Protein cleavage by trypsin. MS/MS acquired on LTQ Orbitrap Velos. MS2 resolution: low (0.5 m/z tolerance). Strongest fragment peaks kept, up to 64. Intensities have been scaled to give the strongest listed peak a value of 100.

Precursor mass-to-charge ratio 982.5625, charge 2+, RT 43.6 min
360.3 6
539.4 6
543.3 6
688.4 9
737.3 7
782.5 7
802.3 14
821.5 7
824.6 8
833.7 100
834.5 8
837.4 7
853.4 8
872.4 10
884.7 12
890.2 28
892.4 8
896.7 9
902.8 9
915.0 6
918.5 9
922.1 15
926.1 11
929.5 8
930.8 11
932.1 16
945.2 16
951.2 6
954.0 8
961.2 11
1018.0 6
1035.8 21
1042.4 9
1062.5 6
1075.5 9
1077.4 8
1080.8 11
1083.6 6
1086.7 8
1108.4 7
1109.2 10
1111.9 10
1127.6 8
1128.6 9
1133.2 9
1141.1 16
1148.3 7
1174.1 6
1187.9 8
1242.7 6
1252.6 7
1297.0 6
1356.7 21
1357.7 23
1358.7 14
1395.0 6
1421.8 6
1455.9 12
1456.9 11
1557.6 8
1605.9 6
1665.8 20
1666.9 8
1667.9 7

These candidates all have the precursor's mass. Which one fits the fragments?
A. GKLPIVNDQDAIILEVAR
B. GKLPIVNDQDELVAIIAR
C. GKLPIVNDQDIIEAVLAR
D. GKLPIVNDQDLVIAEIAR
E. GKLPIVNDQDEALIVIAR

B: GKLPIVNDQDELVAIIAR. Matching b and y ions: 11 for A, 14 for B, 12 for C, 12 for D and 12 for E.

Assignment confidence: near certain
What each peak is: 543.3 is y5 | 884.7 is y8 | 1127.6 is y10 | 1242.7 is y11 | 1356.7 is y12 | 1455.9 is y13 | 1665.8 is y15 | 833.7 is y15^2+ | 890.2 is y16^2+ | 954.0 is y17^2+ | 837.4 is b8 | 1080.8 is b10 | 1421.8 is b13 | 1605.9 is b15 | 824.6 is y15-H2O^2+ | 945.2 is y17-H2O^2+ | 1062.5 is b10-H2O | 1456.9 is y13 M+1 | 1666.9 is y15 M+1